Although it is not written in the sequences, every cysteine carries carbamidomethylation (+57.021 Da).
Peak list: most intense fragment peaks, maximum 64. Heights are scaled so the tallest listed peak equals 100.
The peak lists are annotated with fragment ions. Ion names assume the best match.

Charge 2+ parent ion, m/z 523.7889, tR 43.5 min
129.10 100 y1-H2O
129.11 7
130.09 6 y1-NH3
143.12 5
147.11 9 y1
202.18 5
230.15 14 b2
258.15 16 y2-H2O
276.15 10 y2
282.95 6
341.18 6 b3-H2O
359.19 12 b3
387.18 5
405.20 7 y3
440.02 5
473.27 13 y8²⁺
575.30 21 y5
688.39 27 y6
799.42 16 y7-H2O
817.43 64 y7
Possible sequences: {"TKELGLEEK": "high"}
Mods: none; Monoisotopic mass: 1045.5655 Da; Source protein: Small ribosomal subunit protein mS35 (RSM24, Q03976)

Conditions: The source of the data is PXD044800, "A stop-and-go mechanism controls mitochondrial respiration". Material from Saccharomyces cerevisiae was analysed. Sample conditions: material: mitochondria. Cleavage enzyme: trypsin. Analysis was carried out on Orbitrap Exploris 480.